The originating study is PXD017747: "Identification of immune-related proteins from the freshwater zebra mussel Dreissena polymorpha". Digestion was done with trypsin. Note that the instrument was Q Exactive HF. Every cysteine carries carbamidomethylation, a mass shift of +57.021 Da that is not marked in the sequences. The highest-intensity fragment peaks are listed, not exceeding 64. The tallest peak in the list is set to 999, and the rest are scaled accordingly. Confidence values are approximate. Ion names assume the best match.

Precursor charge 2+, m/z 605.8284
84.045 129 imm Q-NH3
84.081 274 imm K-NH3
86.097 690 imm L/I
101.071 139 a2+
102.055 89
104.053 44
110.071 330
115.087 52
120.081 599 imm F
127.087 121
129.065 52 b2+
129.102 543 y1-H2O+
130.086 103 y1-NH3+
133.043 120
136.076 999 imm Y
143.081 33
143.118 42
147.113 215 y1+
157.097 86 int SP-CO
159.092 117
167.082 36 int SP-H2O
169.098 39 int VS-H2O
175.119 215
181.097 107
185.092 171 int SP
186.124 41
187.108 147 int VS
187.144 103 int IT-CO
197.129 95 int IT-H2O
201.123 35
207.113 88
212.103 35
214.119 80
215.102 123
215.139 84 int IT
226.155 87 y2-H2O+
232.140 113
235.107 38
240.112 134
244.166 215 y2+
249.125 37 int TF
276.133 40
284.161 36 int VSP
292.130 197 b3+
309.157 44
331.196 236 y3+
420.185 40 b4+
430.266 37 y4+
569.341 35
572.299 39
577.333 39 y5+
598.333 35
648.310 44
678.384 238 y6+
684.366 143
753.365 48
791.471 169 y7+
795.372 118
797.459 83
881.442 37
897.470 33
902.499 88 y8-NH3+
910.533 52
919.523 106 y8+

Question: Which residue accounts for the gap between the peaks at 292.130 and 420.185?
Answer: They sit 128.055 apart, and that matches glutamine (Q) (residue mass 128.059).

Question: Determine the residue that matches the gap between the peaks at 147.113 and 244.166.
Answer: Difference 97.053, in line with proline (P) (residue mass 97.053).

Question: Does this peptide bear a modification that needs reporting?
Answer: No reportable modification.

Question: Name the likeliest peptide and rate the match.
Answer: AGYQITFVSPK
Match confidence: 99%

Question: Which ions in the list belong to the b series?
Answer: b2, b3 and b4.

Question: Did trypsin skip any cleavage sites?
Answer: The peptide contains none.